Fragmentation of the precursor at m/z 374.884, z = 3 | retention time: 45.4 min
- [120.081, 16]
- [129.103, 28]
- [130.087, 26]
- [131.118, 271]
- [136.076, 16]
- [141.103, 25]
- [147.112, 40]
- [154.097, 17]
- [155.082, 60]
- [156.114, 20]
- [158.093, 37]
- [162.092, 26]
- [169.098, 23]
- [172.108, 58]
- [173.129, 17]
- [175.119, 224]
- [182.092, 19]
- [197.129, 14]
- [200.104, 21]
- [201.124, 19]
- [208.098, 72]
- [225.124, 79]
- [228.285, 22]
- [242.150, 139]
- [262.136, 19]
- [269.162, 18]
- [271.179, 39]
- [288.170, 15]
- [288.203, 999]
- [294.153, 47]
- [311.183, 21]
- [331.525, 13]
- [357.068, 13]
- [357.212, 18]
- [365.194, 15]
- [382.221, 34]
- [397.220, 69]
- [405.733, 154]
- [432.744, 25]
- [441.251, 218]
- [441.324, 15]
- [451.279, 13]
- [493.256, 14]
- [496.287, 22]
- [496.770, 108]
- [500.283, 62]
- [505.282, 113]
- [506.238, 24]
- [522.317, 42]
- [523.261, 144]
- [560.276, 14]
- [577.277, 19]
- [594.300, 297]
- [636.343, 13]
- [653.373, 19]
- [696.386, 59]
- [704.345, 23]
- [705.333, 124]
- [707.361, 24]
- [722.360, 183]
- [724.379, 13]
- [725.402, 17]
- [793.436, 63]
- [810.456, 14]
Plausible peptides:
1. LQAPGRPDLR (prob. 99%)
Elemental formula: C48H83N17O14 | Calculated monoisotopic mass: 1121.6305 Da | Matched intensity: 62% | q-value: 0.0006 | Order taken from the database: P4-R6, P7-D8
Assignments: 141.103 is internal-AP-28, 155.082 is internal-PG, 158.093 is y1-17, 169.098 is internal-AP, 172.108 is internal-QA-28, 175.119 is y1, 200.104 is internal-QA, 225.124 is b2-17, 242.150 is b2, 271.179 is y2-17, 288.203 is y2, 311.183 is internal-PGR, 382.221 is internal-APGR, 397.220 is y7-17^2, 405.733 is y7^2, 441.251 is y8^2, 496.770 is y9-17^2, 500.283 is y4, 505.282 is y9^2, 523.261 is internal-PGRPD, 636.343 is internal-PGRPDL, 696.386 is y6-17, 793.436 is y7-17, 810.456 is y7

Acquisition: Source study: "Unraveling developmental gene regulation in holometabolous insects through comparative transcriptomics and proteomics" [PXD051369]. The material is from Bombyx mori. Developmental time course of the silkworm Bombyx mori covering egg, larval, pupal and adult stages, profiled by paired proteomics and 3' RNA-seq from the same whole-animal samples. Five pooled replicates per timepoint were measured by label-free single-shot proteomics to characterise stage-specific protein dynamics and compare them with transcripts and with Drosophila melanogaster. Sample details: material: whole animal; time: egg, freshly laid (white); stage: egg. The digest was prepared with trypsin. Mass spectrometer Orbitrap Exploris 480, fragmentation HCD.